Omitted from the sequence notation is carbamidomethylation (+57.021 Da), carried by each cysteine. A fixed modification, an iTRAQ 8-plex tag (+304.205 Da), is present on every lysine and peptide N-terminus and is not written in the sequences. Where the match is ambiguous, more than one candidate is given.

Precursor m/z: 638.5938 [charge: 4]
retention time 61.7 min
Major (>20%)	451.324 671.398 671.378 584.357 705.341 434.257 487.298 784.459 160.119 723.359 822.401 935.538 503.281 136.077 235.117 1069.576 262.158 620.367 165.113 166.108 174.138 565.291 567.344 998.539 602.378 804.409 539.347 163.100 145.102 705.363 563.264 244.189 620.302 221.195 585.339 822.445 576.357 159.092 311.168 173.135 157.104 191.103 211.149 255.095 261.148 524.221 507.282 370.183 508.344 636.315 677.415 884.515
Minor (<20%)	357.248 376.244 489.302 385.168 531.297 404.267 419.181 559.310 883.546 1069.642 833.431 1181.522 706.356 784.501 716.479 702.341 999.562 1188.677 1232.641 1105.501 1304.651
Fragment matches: 487.30 -> y(4) | 584.36 -> y(5) +P | 671.38 -> y(6) +S | 784.46 -> y(7) +I | 883.55 -> y(8) +V | 1232.64 -> y(11) +YAD | 434.26 -> b(1) +E | 565.29 -> b(2) +M | 723.36 -> b(4) +AS | 822.45 -> b(5) +V | 705.36 -> b(4)-H2O | 804.41 -> b(5)-H2O | 1188.68 -> b(9)-H2O | 136.08 -> imm(Y)
Ranking: {"EMASVLLSALYADVISPAQIR": "high, 99%"}
Mods: only the fixed ones
Molecular formula: C107[13C]7H191N28[15N]O34S
Bond coverage: 10 of 20
Measured neutral mass: 2550.346 Da
Order not fixed by the main ion series: A3-S4, L6-L10, Y11-D13, A18-R21

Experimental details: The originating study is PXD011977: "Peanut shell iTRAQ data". Organism(s): Arachis hypogaea. Sample details: run type: fraction series; material: shell; extract: high-pH reversed-phase peptide fraction; itraq channels: mixed treatment conditions. The enzyme used for digestion was trypsin. Spectrometer: TripleTOF 5600.